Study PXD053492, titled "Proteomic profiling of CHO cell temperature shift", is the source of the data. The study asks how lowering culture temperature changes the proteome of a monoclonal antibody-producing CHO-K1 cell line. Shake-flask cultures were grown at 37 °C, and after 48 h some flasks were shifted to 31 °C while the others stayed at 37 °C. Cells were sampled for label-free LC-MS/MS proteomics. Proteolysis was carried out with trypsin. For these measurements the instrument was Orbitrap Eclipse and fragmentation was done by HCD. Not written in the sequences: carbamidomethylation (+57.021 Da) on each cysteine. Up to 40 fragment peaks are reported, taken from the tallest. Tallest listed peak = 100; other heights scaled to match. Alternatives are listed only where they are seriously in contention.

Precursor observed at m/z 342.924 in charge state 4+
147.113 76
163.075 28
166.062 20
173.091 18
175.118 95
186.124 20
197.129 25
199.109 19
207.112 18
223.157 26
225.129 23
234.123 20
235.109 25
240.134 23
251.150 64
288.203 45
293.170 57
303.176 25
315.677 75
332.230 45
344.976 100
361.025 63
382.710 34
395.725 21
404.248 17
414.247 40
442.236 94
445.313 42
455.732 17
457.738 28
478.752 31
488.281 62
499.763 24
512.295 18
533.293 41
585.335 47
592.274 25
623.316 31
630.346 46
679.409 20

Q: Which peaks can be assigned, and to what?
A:
| m/z | ion |
|---|---|
| 147.113 | y1 |
| 404.248 | y3 |
| 533.293 | y4 |
| 630.346 | y5 |
| 315.677 | y5 2+ |
| 251.150 | b2 |
| 592.274 | b5 |
| 223.157 | a2 |

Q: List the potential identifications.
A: LHPEDFPEKEK, 0.99

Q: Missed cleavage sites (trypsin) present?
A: 1 (after K9).

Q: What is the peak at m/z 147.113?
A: mz=147.113; ion=y1; description=the last residue (K), charge 1+

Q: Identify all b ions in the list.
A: b2 and b5.

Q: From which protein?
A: NADH dehydrogenase [ubiquinone] 1 subunit C2 (Ndufc2, G3I5D2), residues 96 to 106.